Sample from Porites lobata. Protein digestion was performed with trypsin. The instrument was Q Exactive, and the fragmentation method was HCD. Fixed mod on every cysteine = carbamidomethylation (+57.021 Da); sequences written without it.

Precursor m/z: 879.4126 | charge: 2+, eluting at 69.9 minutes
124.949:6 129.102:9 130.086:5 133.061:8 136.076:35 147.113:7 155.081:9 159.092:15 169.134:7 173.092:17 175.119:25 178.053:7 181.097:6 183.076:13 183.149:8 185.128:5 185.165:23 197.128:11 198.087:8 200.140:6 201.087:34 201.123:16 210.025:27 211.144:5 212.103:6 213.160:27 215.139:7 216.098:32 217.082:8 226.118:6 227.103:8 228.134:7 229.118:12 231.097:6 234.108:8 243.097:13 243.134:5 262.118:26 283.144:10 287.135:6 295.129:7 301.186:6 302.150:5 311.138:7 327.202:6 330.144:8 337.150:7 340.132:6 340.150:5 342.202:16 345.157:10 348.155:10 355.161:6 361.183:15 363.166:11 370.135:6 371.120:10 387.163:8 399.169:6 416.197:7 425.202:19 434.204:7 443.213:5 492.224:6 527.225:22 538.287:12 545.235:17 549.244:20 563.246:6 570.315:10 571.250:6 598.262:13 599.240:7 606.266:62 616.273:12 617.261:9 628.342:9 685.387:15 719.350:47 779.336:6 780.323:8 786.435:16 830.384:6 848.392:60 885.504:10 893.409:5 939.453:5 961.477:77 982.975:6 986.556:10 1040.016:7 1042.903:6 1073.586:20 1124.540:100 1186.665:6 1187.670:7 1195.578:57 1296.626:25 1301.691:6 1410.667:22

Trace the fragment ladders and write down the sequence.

The precursor ion (m/z 879.4126, charge 2+) has a neutral mass of 1756.811 Da.

The y series goes from the C-terminus, and its starting value is water plus a proton (19.018):
y1 175.119: +156.101 = R
y? 361.183: +186.064 = a gap, perhaps W, or A + D, or E + G
y? 492.224: +131.041 = M
y? 549.244: +57.020 = G
y? 606.266: +57.022 = G
y? 719.350: +113.084 = L/I
y? 848.392: +129.042 = E
y? 961.477: +113.085 = L/I
y? 1124.540: +163.063 = Y
y? 1195.578: +71.038 = A
y? 1296.626: +101.048 = T
y? 1410.667: +114.041 = N
What is left from the last y ion to MH+: 347.15 = a gap, left open

The b ions, taken from the N-terminus, build up from a proton (1.007):
b2 201.087: +200.080 = a gap, perhaps A + E
b3 348.155: +147.068 = F
b5 563.246: +215.091 = a gap, perhaps N + T, or Q + S

That gives <200.080>FNTAYLELGGM<186.064>R; these steps do not settle the rest. I and L are not distinguished.

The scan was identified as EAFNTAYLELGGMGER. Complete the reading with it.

- EA: calculated 200.080, observed 200.080
- GE: calculated 186.064, observed 186.064
Calculated mass 1756.809 Da; observed 1756.811 Da.

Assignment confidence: 99%
Assigned peaks: {"y1+": 175.12, "y3+": 361.18, "y4+": 492.22, "y5+": 549.24, "y6+": 606.27, "y7+": 719.35, "y8+": 848.39, "y9+": 961.48, "y10+": 1124.54, "y11+": 1195.58, "y12+": 1296.63, "y13+": 1410.67, "b2+": 201.09, "b3+": 348.16, "b5+": 563.25, "y2-NH3+": 287.14, "y8-H2O+": 830.38, "b2-H2O+": 183.08, "b3-H2O+": 330.14, "b5-H2O+": 545.24, "b6-H2O+": 616.27, "b6-NH3+": 617.26, "b7-H2O+": 779.34, "b7-NH3+": 780.32, "b8-NH3+": 893.41, "a2+": 173.09, "int. NT-H2O": 198.09, "int. LE-CO": 215.14, "int. NT": 216.10, "int. LGG": 228.13, "int. LE": 243.13, "int. FN": 262.12, "int. FNT-H2O": 345.16, "int. FNT": 363.17, "int. AFNT": 434.20, "imm. Y": 136.08}